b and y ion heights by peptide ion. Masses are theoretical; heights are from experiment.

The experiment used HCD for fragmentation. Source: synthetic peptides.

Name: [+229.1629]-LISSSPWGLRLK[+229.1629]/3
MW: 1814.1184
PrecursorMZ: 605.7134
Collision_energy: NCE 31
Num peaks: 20
343.2543 45 b1
376.2757 28 y1
408.2869 4 y5^2+
456.3383 19 b2
489.3598 28 y2
543.3704 7 b3
549.8529 14 y7^2+
593.3689 4 y8^2+
630.4024 7 b4
636.8849 9 y9^2+
663.8902 17 b10^2+
680.4009 53 y10^2+
717.4344 39 b5
720.4323 12 b11^2+
736.9430 100 y11^2+
1000.5665 10 b7
1057.5880 14 b8
1098.6985 6 y7
1170.6720 3 b9
1359.7946 4 y10

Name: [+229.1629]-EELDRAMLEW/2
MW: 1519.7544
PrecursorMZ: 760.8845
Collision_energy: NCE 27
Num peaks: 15
205.0972 8 y1
334.1397 5 y2
359.2128 9 b1
436.7374 4 b5^2+
488.2554 11 b2
537.7762 11 b7^2+
594.3182 12 b8^2+
658.8395 100 b9^2+
716.3664 39 b4
805.4025 39 y6
1033.5135 16 y8
1074.5452 8 b7
1162.5562 12 y9
1187.6292 8 b8
1316.6718 9 b9

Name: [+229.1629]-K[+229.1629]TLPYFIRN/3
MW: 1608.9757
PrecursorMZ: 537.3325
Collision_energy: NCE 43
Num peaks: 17
133.0608 9 y1
289.1619 5 y2
294.2177 26 b1^2+
344.7415 71 b2^2+
401.2836 100 b3^2+
449.8099 16 b4^2+
531.3416 88 b5^2+
549.3143 10 y4
587.4281 12 b1
604.8758 23 b6^2+
661.4178 7 b7^2+
688.4758 9 b2
712.3777 9 y5
801.5599 10 b3
809.4304 40 y6
922.5145 4 y7
1023.5622 7 y8

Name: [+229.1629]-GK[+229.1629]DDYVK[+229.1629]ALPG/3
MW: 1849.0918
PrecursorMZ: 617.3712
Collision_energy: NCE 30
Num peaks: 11
173.0921 43 y2
380.2419 48 b3^2+
437.7554 100 b4^2+
519.2870 10 b5^2+
568.8212 10 b6^2+
714.4711 5 y5
747.4502 5 b7^2+
782.9688 14 b8^2+
839.5107 33 b9^2+
976.6029 14 y7
1091.6299 5 y8

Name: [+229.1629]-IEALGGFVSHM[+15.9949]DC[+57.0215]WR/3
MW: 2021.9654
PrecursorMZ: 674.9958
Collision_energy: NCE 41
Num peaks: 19
175.1190 19 y1
343.2543 19 b1
361.1983 7 y2
460.6787 4 y6^2+
472.2969 40 b2
504.1947 6 y7^2+
521.2289 42 y3
543.3340 67 b3
620.8480 1 b10^2+
636.2559 22 y4
656.4180 28 b4
713.4395 30 b5
770.4610 100 b6
783.2913 6 y5
917.5294 36 b7
920.3502 2 y6
1007.3822 3 y7
1016.5978 8 b8
1103.6299 5 b9

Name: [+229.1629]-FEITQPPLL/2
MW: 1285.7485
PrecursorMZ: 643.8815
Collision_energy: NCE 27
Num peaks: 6
342.2387 6 y3
439.2915 100 y4
506.2812 3 b2
619.3653 7 b3
720.4130 11 b4
848.4716 87 b5

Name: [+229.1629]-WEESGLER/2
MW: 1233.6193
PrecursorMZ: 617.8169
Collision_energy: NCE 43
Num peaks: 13
175.1190 100 y1
304.1616 6 y2
416.2495 22 b1
417.2456 8 y3
474.2671 8 y4
545.2921 28 b2
561.2991 28 y5
674.3347 21 b3
690.3417 13 y6
761.3668 13 b4
818.3882 41 b5
819.3843 33 y7
931.4723 6 b6

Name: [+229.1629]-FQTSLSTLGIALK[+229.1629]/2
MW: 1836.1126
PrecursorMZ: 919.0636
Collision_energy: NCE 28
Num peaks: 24
376.2757 100 y1
377.2386 50 b1
489.3598 59 y2
505.2972 42 b2
560.3969 75 y3
606.3448 37 b3
673.4810 13 y4
693.3769 29 b4
730.5024 83 y5
806.4610 44 b5
843.5865 32 y6
893.4930 34 b6
944.6342 29 y7
994.5406 33 b7
1031.6663 54 y8
1107.6248 40 b8
1144.7502 23 y9
1164.6462 24 b9
1231.7823 27 y10
1277.7302 49 b10
1332.8300 26 y11
1348.7673 18 b11
1460.8885 18 y12
1461.8514 40 b12

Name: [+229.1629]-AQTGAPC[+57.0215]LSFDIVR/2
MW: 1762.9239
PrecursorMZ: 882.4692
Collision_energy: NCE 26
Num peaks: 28
175.1190 46 y1
274.1874 7 y2
301.2073 47 b1
387.2714 97 y3
429.2659 42 b2
502.2984 9 y4
530.3136 29 b3
553.7868 2 y9^2+
587.3350 19 b4
649.3668 3 y5
658.3721 100 b5
732.3692 1 y13^2+
736.3988 9 y6
755.4249 2 b6
849.4828 5 y7
915.4556 8 b7
1009.5135 2 y8
1028.5397 11 b8
1106.5663 48 y9
1115.5717 5 b9
1177.6034 6 y10
1234.6249 18 y11
1262.6400 3 b10
1335.6726 18 y12
1377.6670 38 b11
1463.7311 15 y13
1490.7511 5 b12
1589.8195 12 b13

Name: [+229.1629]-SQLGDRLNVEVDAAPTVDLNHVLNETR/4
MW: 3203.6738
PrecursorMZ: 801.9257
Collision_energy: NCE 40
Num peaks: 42
175.1190 11 y1
276.1666 22 y2
317.2022 3 b1
405.2092 2 y3
434.7354 5 y7^2+
443.7508 3 b6^2+
445.2608 5 b2
491.7569 2 y8^2+
519.2521 9 y4
557.3143 7 b8^2+
558.3448 3 b3
605.8124 1 y10^2+
606.8485 8 b9^2+
632.3362 35 y5
671.3698 29 b10^2+
720.9041 8 b11^2+
730.3933 8 b5
731.4046 29 y6
754.3968 2 y13^2+
778.4175 100 b12^2+
813.9361 52 b13^2+
825.4339 1 y15^2+
849.4547 54 b14^2+
868.4636 17 y7
897.9810 2 b15^2+
948.5048 7 b16^2+
982.5065 17 y8
998.0391 1 b17^2+
1046.5371 1 y19^2+
1055.5525 13 b18^2+
1095.5906 8 y9
1112.0946 1 b19^2+
1113.6213 1 b8
1169.1160 2 b20^2+
1210.6174 10 y10
1309.6859 3 y11
1341.7324 2 b10
1410.7335 3 y12
1507.7864 3 y13
1555.8278 3 b12
1626.8649 2 b13
1697.9020 4 b14

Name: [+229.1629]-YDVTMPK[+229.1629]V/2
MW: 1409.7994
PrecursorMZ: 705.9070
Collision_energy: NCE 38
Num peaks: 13
393.2336 20 b1
475.3441 5 y2
508.2605 81 b2
572.3969 100 y3
607.3289 24 b3
647.3675 16 b7^2+
703.4374 20 y4
708.3766 45 b4
804.4851 20 y5
839.4171 37 b5
903.5535 18 y6
936.4698 2 b6
1018.5804 11 y7

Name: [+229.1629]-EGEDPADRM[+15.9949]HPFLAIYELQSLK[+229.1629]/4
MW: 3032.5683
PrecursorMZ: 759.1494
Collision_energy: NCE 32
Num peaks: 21
376.2757 88 y1
489.3598 56 y2
543.2506 19 b12^3+
576.3918 100 y3
580.9453 25 b13^3+
604.6243 69 b14^3+
642.3190 25 b15^3+
660.3038 69 b4
692.3116 25 b10^2+
704.4504 62 y4
739.6876 25 b17^3+
777.3823 12 b18^3+
814.3723 6 b12^2+
817.5345 31 y5
870.9143 12 b13^2+
906.4329 38 b14^2+
943.4206 6 b7
946.5771 12 y6
962.9749 19 b15^2+
1109.0278 19 b17^2+
1165.5698 6 b18^2+